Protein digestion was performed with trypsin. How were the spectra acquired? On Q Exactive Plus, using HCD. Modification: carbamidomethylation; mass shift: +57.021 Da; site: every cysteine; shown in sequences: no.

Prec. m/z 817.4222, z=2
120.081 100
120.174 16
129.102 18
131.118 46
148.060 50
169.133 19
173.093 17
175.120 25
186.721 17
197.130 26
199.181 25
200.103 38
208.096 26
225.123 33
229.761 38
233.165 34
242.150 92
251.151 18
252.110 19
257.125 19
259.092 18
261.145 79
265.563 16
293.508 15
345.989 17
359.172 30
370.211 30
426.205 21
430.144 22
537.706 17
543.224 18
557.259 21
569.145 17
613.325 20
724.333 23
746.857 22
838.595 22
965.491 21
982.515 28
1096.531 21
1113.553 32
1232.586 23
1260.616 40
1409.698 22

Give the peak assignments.
148.06 is y1 | 261.15 is y2 | 242.15 is b2 | 370.21 is b3 | 982.52 is b8 | 1113.55 is b9 | 1260.62 is b10 | 225.12 is b2-NH3 | 613.33 is b5-NH3 | 965.49 is b8-NH3 | 1096.53 is b9-NH3 | 252.11 is int. NH | 257.13 is int. QQ | 120.08 is imm F

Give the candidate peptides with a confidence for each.
LQQLFNHTMFILE
Estimated confidence: 99%
Other possibilities: n/a

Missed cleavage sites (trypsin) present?
The peptide contains none.

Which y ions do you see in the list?
y1 and y2.